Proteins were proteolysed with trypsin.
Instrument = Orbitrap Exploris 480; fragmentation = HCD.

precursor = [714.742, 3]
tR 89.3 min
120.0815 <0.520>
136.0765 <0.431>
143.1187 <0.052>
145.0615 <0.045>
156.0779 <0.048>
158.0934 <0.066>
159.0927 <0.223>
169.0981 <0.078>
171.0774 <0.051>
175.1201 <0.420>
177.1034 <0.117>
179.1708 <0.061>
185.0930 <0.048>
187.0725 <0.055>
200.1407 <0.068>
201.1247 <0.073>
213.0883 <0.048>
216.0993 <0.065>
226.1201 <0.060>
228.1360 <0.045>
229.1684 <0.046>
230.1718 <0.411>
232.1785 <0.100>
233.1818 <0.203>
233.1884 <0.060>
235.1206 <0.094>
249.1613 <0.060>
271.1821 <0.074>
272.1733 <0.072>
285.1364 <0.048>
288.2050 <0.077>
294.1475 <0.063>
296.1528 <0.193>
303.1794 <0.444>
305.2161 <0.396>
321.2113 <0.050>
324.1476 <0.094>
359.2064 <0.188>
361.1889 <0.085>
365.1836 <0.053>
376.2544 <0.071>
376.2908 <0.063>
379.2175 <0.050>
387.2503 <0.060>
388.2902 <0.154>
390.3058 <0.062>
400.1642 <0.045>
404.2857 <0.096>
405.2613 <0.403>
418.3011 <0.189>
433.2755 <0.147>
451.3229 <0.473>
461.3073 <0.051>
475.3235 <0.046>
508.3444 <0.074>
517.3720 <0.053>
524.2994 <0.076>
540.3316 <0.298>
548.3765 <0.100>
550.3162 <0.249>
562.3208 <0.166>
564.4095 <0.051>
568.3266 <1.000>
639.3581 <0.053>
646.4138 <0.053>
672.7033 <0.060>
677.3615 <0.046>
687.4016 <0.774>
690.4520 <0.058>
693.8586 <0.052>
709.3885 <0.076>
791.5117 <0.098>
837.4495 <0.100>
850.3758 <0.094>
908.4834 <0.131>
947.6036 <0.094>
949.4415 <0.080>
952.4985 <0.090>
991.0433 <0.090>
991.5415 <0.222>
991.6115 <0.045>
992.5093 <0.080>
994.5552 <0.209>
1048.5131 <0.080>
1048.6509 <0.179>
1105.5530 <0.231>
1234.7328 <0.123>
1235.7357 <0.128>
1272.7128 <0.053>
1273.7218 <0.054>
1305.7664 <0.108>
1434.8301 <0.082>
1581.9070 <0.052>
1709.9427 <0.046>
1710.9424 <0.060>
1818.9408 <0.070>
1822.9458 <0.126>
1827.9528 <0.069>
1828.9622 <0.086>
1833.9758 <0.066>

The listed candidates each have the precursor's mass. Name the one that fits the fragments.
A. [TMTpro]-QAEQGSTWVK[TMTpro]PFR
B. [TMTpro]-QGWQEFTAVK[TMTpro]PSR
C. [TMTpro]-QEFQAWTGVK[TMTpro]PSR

C: [TMTpro]-QEFQAWTGVK[TMTpro]PSR. How many b and y ions match? 3 for A, 5 for B and 13 for C.

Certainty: confident
Marked peaks: 175.1201 (y(1)); 359.2064 (y(3)); 791.5117 (y(4)); 947.6036 (y(6)); 1048.6509 (y(7)); 1234.7328 (y(8)); 1305.7664 (y(9)); 1709.9427 (y(12)); 433.2755 (b(1)); 562.3208 (b(2)); 709.3885 (b(3)); 837.4495 (b(4)); 908.4834 (b(5)); 158.0934 (y(1)-NH3); 387.2503 (y(4)-H2O++); 690.4520 (internal-TGVK[TMTpro]); 120.0815 (imm. F); 159.0927 (imm. W); 305.2161 (whole tag); 1235.7357 (y(8) isotope); 1710.9424 (y(12) isotope)